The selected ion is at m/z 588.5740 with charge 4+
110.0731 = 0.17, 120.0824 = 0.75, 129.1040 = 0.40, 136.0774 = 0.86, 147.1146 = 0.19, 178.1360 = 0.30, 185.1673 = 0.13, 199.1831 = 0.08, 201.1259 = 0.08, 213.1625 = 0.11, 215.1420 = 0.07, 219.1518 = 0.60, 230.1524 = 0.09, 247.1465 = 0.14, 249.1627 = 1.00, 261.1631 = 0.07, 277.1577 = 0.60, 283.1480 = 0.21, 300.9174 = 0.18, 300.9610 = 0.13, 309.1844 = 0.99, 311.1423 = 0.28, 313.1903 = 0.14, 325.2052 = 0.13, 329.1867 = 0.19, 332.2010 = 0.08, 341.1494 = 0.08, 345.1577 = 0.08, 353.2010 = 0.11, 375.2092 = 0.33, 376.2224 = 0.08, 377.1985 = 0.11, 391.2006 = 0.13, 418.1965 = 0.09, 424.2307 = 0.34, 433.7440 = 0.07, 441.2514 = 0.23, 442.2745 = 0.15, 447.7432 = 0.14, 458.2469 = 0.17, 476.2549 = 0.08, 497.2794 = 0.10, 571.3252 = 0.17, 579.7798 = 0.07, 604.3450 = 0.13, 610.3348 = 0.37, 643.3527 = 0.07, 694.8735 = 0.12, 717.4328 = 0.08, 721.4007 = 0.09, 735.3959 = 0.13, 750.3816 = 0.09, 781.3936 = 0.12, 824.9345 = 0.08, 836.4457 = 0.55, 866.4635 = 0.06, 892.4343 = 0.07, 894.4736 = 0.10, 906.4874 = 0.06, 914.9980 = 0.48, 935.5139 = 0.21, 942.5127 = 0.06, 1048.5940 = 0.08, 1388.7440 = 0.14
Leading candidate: IYFVPSKQPDQIVTMTKPMK, firm, 98%
Modifications: none; Chemical formula: C108H175N25O29S2; Monoisotopic mass: 2350.2429 Da; Precursor error: +10.2 ppm; Bond coverage: 12 of 19; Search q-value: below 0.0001; Protein: PhnD/SsuA/transferrin family substrate-binding protein (KII88_00575, A0AB35FXA4); Position in protein: 43-62; Organism: Leuconostoc gelidum; Precursor neutral mass: 2350.267 Da; Stretches of unproven order: I1-Y2, S6-Q8, P9-Q11, T16-K17, P18-M19
Ions assigned:
110.0731 = 0.17 = unknown, 120.0824 = 0.75 = imm F, 129.1040 = 0.40 = y1-H2O, 136.0774 = 0.86 = imm Y, 147.1146 = 0.19 = y1, 178.1360 = 0.30 = unknown, 185.1673 = 0.13 = IV-CO internal, 199.1831 = 0.08 = unknown, 201.1259 = 0.08 = VT internal, 213.1625 = 0.11 = IV internal, 215.1420 = 0.07 = unknown, 219.1518 = 0.60 = FV-CO internal, 230.1524 = 0.09 = TK internal, 247.1465 = 0.14 = FV internal, 249.1627 = 1.00 = a2, 261.1631 = 0.07 = unknown, 277.1577 = 0.60 = b2, 283.1480 = 0.21 = YF-CO internal, 300.9174 = 0.18 = unknown, 300.9610 = 0.13 = unknown, 309.1844 = 0.99 = unknown, 311.1423 = 0.28 = YF internal, 313.1903 = 0.14 = PSK internal, 325.2052 = 0.13 = unknown, 329.1867 = 0.19 = unknown, 332.2010 = 0.08 = unknown, 341.1494 = 0.08 = QPD internal, 345.1577 = 0.08 = unknown, 353.2010 = 0.11 = unknown, 375.2092 = 0.33 = y3, 376.2224 = 0.08 = unknown, 377.1985 = 0.11 = unknown, 391.2006 = 0.13 = unknown, 418.1965 = 0.09 = unknown, 424.2307 = 0.34 = b3, 433.7440 = 0.07 = unknown, 441.2514 = 0.23 = PSKQ internal, 442.2745 = 0.15 = unknown, 447.7432 = 0.14 = unknown, 458.2469 = 0.17 = MTKP internal, 476.2549 = 0.08 = unknown, 497.2794 = 0.10 = unknown, 571.3252 = 0.17 = unknown, 579.7798 = 0.07 = unknown, 604.3450 = 0.13 = y5, 610.3348 = 0.37 = y16(3+), 643.3527 = 0.07 = y17(3+), 694.8735 = 0.12 = y12(2+), 717.4328 = 0.08 = unknown, 721.4007 = 0.09 = unknown, 735.3959 = 0.13 = y6, 750.3816 = 0.09 = y13-NH3(2+), 781.3936 = 0.12 = unknown, 824.9345 = 0.08 = unknown, 836.4457 = 0.55 = y7, 866.4635 = 0.06 = y15(2+), 892.4343 = 0.07 = unknown, 894.4736 = 0.10 = unknown, 906.4874 = 0.06 = y16-NH3(2+), 914.9980 = 0.48 = y16(2+), 935.5139 = 0.21 = y8, 942.5127 = 0.06 = unknown, 1048.5940 = 0.08 = y9, 1388.7440 = 0.14 = y12

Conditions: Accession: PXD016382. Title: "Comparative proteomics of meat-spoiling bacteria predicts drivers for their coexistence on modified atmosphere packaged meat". Recorded for this sample: material: bacterial cells; medium: meat simulation medium; time: exponential growth phase. The protease here was trypsin. Note that the data were acquired on Q Exactive HF-X with HCD fragmentation.